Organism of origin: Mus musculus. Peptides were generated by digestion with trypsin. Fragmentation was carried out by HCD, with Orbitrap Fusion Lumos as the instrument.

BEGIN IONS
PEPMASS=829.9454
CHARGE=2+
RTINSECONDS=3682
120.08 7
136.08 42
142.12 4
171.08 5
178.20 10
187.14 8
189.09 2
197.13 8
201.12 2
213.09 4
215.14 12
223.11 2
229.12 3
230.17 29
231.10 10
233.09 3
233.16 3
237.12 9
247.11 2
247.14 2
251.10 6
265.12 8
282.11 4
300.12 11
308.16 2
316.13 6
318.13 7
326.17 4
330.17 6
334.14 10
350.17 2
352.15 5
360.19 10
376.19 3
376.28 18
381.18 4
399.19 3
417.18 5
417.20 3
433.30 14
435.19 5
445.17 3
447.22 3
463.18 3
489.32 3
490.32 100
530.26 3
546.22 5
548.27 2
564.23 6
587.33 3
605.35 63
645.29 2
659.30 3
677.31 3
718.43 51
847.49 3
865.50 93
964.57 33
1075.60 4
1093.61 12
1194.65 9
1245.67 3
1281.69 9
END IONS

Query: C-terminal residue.
K, lysine.

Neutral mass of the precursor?
Taking the proton mass 1.00728 off the m/z and then multiplying by 2 gives 1657.876 Da.

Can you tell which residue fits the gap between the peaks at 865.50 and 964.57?
A residue mass of 99.07, that of valine (V), matches the observed gap of 99.07.

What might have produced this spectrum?
LTYSTEVFLDGGK[TMT6plex] (high)

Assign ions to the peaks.
376.28 y1+ +K[TMT6plex]; 433.30 y2+ +G; 490.32 y3+ +G; 605.35 y4+ +D; 718.43 y5+ +L; 865.50 y6+ +F; 964.57 y7+ +V; 1093.61 y8+ +E; 1194.65 y9+ +T; 1281.69 y10+ +S; 215.14 b2+ +LT; 587.33 y4-H2O+; 847.49 y6-H2O+; 1075.60 y8-H2O+; 197.13 b2-H2O+; 360.19 b3-H2O+; 447.22 b4-H2O+; 548.27 b5-H2O+; 677.31 b6-H2O+; 187.14 a2+; 171.08 int. ST-H2O; 189.09 int. ST; 201.12 int. EV-CO; 213.09 int. TE-H2O; 223.11 int. YS-CO; 229.12 int. EV; 231.10 int. TE; 233.09 int. YS-H2O; 237.12 int. TY-CO; 247.11 int. TY-H2O; 247.14 int. VF; 251.10 int. YS; 265.12 int. TY; 300.12 int. STE-H2O; 318.13 int. STE; 330.17 int. TEV; 334.14 int. TYS-H2O; 352.15 int. TYS; 376.19 int. EVF; 417.20 int. STEV; 120.08 imm F; 136.08 imm Y; 230.17 tag ion

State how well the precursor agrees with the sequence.
Calculation gives m/z 829.9456, hence an error of -0.2 ppm.

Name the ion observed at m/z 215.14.
mz=215.14; ion=b2+; description=the first 2 residues (LT), charge 1+

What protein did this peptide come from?
Microsomal triglyceride transfer protein large subunit (Mttp, O08601), residues 36 to 48.

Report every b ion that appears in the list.
b2.